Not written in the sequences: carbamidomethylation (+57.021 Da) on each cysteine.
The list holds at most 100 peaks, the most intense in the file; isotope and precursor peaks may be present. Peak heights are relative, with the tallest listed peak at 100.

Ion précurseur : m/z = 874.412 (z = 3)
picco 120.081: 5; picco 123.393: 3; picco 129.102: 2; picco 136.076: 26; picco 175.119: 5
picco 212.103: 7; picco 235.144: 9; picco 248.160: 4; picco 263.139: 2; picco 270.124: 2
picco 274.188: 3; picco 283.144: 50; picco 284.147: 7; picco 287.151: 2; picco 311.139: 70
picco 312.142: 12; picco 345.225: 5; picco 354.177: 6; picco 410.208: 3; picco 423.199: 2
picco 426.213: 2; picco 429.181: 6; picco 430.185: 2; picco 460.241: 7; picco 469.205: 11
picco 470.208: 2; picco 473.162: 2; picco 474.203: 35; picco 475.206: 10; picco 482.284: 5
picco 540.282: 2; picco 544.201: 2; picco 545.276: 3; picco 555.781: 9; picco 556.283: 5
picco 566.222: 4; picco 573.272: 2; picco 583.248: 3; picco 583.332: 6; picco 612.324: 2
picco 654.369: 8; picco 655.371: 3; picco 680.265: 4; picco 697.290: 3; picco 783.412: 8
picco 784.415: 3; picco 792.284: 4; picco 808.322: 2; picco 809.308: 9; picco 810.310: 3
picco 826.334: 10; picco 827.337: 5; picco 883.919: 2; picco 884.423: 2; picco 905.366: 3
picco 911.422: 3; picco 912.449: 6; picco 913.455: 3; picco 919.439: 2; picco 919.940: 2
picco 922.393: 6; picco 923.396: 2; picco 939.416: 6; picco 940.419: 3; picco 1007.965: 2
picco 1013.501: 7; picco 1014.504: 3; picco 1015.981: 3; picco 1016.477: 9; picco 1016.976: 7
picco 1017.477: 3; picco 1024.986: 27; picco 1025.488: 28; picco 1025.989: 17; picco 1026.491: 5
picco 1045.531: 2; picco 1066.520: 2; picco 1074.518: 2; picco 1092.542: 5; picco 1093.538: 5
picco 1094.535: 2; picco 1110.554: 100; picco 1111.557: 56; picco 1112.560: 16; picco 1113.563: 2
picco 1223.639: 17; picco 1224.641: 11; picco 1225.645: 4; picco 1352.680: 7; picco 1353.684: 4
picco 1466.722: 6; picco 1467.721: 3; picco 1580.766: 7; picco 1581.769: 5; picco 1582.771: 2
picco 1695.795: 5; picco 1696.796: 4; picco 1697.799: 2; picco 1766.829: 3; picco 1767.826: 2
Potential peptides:
- YFYVPNAADNNELPTEEATHAVR (prob. 99%)
PTMs: none | Chemical formula: C116H169N31O39 | Monoisotopic mass: 2620.2194 Da | Cleavages seen: 20 of 22
Fragment annotation:
mz,ion
175.119,y1
274.188,y2
345.225,y3
482.284,y4
583.332,y5
654.369,y6
783.412,y7
912.449,y8
1013.501,y9
1110.554,y10
555.781,y10(2+)
1223.639,y11
612.324,y11(2+)
1352.680,y12
1466.722,y13
1580.766,y14
1695.795,y15
1766.829,y16
883.919,y16(2+)
919.439,y17(2+)
1024.986,y19(2+)
1074.518,y20(2+)
311.139,b2
474.203,b3
573.272,b4
1092.542,y10-H2O
1015.981,y19-H2O(2+)
1016.477,y19-NH3(2+)
283.144,a2
545.276,a4
212.103,internal PN
235.144,internal YV-CO
263.139,internal YV
354.177,internal PNAA
410.208,internal FYV
469.205,internal PNAAD
473.162,internal DNNE
583.248,internal PNAADN
120.081,imm(F)
136.076,imm(Y)
284.147,a2 iso1
312.142,b2 iso1
470.208,internal PNAAD iso1
475.206,b3 iso1
556.283,y10(2+) iso1
655.371,y6 iso1
784.415,y7 iso1
884.423,y16(2+) iso1
913.455,y8 iso1
919.940,y17(2+) iso1
1014.504,y9 iso1
1016.976,y19-NH3(2+) iso1
1017.477,y19-NH3(2+) iso2
1025.488,y19(2+) iso1
1025.989,y19(2+) iso2
1026.491,y19(2+) iso3
1093.538,y10-H2O iso1
1094.535,y10-H2O iso2
1111.557,y10 iso1
1112.560,y10 iso2
1113.563,y10 iso3
1224.641,y11 iso1
1225.645,y11 iso2
1353.684,y12 iso1
1467.721,y13 iso1
1581.769,y14 iso1
1582.771,y14 iso2
1696.796,y15 iso1
1697.799,y15 iso2
1767.826,y16 iso1

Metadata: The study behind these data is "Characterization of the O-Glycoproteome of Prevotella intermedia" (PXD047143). Derived from Prevotella intermedia ATCC 25611 = DSM 20706. Sample details: strain: ATCC 25611. Protease used: trypsin. The peptide ions were fragmented by HCD; the mass spectrometer was Orbitrap Fusion Lumos.